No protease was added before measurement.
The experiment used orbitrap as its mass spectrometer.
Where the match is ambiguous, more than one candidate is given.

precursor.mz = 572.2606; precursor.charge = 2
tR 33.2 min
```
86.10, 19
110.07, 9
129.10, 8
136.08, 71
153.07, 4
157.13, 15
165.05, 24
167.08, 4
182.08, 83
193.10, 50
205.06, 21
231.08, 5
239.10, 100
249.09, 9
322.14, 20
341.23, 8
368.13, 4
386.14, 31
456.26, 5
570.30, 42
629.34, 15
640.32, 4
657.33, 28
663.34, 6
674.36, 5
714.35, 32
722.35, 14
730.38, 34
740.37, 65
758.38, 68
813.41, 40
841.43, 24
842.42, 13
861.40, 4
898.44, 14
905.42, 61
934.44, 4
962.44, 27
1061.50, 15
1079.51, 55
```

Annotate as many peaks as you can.
86.10 [L/I immonium] | 136.08 [Y immonium] | 157.13 [a2] | 182.08 [y1] | 205.06 [int M[+15.9949]G] | 231.08 [int TM[+15.9949]-H2O] | 239.10 [y2] | 249.09 [int TM[+15.9949]] | 322.14 [y3-CH4SO] | 341.23 [b3] | 368.13 [y3-H2O] | 386.14 [y3] | 456.26 [b4] | 570.30 [b5] | 629.34 [a6] | 657.33 [b6] | 730.38 [a7] | 740.37 [b7-H2O] | 758.38 [b7] | 898.44 [b9-CH4SO] | 905.42 [b8] | 934.44 [a9] | 962.44 [b9]

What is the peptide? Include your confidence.
1) ALRDNSTM[+15.9949]GY, near certain, 99%

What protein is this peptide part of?
Heat shock protein HSP 90-alpha (HSP90AA1, P07900), residues 618 to 627; it is shared, with other genes numbering 2.

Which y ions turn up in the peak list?
y1, y2 and y3.

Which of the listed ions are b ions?
b3, b4, b5, b6, b7, b8 and b9.